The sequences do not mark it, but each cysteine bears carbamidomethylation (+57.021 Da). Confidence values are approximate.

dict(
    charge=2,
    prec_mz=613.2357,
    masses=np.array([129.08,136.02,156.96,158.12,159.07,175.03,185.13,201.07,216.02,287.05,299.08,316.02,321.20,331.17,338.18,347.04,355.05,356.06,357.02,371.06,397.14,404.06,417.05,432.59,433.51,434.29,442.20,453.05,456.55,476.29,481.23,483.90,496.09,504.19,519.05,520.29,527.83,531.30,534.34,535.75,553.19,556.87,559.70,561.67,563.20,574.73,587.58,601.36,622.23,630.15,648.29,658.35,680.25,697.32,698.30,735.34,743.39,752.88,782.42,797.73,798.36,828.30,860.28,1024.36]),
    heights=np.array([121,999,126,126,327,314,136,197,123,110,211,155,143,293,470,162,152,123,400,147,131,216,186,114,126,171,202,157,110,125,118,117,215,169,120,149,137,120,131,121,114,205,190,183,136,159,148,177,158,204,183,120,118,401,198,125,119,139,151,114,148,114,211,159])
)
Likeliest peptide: SDYYEDDYR 99%
Mods: none
Precursor mass error: -0.2 ppm
Share of listed intensity explained: 27%
Species: Trichodesmium erythraeum
Measured neutral mass: 1224.457 Da
Interpreted peaks:
y3 453.05
y5 697.32
y6 860.28
b5 658.35
y5-NH3 680.25
b2-H2O 185.13
y1 or a2 175.03
y2 or a3 338.18
Imm-Y 136.02
y5 M+1 698.30

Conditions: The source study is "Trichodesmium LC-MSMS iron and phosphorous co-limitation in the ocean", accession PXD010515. The material is from Trichodesmium erythraeum IMS101. Conditions of this sample: strain: IMS101. The proteins underwent trypsin digestion. The peptides were measured on Orbitrap Fusion. Fragment m/z values are accurate only to about 0.5.